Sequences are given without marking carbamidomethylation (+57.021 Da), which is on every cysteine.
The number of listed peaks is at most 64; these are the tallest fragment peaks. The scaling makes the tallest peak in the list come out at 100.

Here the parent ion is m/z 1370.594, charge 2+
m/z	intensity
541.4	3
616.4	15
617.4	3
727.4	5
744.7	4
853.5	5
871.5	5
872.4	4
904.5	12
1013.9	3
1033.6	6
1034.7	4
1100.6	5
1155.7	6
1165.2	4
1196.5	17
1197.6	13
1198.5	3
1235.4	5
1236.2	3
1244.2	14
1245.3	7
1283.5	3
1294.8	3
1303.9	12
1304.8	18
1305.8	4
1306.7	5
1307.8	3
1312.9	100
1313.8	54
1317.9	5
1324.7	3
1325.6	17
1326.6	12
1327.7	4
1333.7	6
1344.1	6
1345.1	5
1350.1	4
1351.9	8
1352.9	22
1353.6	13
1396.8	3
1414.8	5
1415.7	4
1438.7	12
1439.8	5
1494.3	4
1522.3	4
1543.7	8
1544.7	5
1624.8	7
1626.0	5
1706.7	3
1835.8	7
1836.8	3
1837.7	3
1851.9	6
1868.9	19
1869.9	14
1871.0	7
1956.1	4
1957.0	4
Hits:
  DHCQWGSPFSVIEYECKPNETR picked at isotope +1 (less likely)
  DHCQWGSPFSVIEYECKPN(deam)ETR (less likely)
Either deamidation, or the instrument picked a heavier isotope.
Peak annotations, taking the likeliest candidate: y5+ = 616.4, y7+ = 904.5, y8+ = 1033.6, y9+ = 1196.5, y10+ = 1325.6, y11+ = 1438.7, y13+ = 1624.8, y15+ = 1868.9, y20++ = 1244.2, y21++ = 1312.9, b7+ = 871.5, b12+ = 1414.8, b13+ = 1543.7, b14+ = 1706.7, b15+ = 1835.8, y15-NH3+ = 1851.9, y21-H2O++ = 1303.9, b7-H2O+ = 853.5, b11-H2O+ = 1283.5, b12-H2O+ = 1396.8, y5+ isotope = 617.4, y8+ isotope = 1034.7, y9+ isotope = 1197.6, y10+ isotope = 1326.6, b12+ isotope = 1415.7, y11+ isotope = 1439.8, b13+ isotope = 1544.7, y13+ isotope = 1626.0, b15+ isotope = 1836.8, y15+ isotope = 1869.9

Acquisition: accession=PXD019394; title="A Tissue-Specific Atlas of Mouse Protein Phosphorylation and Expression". Species: Mus musculus. Conditions of this sample: run type: fraction series; material: brain; extract: whole proteome, in-gel tryptic digest; fraction: 11. Peptides were produced with trypsin as the protease. Instrument: LTQ Orbitrap (fragmentation by CID). Fragment masses are of low resolution, good to about 0.5 m/z.